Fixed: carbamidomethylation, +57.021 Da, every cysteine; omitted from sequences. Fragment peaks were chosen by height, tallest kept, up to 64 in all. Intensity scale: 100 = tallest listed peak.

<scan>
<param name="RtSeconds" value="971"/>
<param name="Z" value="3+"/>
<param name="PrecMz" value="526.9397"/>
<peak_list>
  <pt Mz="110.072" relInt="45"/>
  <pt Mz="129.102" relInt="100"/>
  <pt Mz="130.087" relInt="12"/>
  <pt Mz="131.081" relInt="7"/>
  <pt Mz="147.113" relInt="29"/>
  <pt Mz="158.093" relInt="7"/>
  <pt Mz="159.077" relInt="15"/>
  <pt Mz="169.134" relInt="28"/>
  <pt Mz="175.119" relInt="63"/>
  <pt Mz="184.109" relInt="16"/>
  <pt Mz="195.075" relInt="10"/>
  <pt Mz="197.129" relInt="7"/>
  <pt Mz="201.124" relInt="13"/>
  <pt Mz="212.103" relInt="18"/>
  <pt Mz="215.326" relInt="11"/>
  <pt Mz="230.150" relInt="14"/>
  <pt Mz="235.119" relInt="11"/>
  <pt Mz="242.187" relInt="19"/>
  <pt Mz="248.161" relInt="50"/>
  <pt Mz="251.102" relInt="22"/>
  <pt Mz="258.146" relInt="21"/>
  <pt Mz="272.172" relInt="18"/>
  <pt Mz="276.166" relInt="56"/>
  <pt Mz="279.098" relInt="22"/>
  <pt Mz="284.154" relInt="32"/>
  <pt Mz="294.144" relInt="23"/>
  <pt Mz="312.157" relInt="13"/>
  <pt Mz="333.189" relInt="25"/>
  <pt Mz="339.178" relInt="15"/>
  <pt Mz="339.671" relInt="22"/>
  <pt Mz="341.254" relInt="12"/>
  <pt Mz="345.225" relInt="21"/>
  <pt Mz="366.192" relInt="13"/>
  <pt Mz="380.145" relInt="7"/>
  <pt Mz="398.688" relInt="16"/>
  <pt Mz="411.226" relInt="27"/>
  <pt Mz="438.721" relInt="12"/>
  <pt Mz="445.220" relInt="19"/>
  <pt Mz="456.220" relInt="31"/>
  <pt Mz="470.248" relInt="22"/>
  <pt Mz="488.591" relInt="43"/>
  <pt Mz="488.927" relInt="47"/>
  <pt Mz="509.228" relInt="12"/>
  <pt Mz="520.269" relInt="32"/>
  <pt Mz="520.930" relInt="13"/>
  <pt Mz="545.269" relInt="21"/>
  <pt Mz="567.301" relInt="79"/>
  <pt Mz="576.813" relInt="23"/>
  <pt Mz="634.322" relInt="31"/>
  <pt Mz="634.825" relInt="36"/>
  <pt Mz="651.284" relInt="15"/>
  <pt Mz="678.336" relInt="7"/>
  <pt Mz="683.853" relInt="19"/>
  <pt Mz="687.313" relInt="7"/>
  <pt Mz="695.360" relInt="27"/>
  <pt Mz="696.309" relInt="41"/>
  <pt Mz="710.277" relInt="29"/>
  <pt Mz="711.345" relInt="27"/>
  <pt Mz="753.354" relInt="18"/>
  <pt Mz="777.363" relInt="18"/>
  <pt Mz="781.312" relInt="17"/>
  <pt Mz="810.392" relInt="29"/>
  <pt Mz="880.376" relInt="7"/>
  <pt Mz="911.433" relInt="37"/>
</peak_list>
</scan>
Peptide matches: {"NPVDLKTDQPHSAR isolated at M+1": "90%"}
PTMs: none; Elemental formula: C66H108N22O23; Calculated monoisotopic mass: 1576.7958 Da; Intensity explained: 55%; Backbone bonds with an ion: 12 of 13; Residues the ladder does not order: S12-A13
Identified fragments: 110.072 = immonium H, 131.081 = internal SA-CO, 158.093 = y1-NH3, 159.077 = internal SA, 169.134 = internal PV-CO, 175.119 = y1, 184.109 = a2, 195.075 = b2-NH3, 197.129 = internal PV, 212.103 = b2, 230.150 = internal KT, 235.119 = internal PH, 242.187 = internal LK, 284.154 = y5++, 294.144 = b3-NH3, 312.157 = internal PVD, 333.189 = y3, 339.178 = y6-H2O++, 339.671 = y6-NH3++, 456.220 = y8++, 470.248 = y4, 488.591 = y13+++, 488.927 = y13+++ isotope, 520.269 = y9++, 520.930 = prec-NH3+++, 567.301 = y5, 576.813 = y10++, 634.322 = y11++, 634.825 = y11++ isotope, 678.336 = y6-NH3, 683.853 = y12++, 695.360 = y6, 810.392 = y7, 911.433 = y8

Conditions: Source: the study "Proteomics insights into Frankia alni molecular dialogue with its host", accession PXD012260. Sample: Frankia alni ACN14a. Sample conditions: strain: ACN14a. Proteins were proteolysed with trypsin. Source instrument: Q Exactive.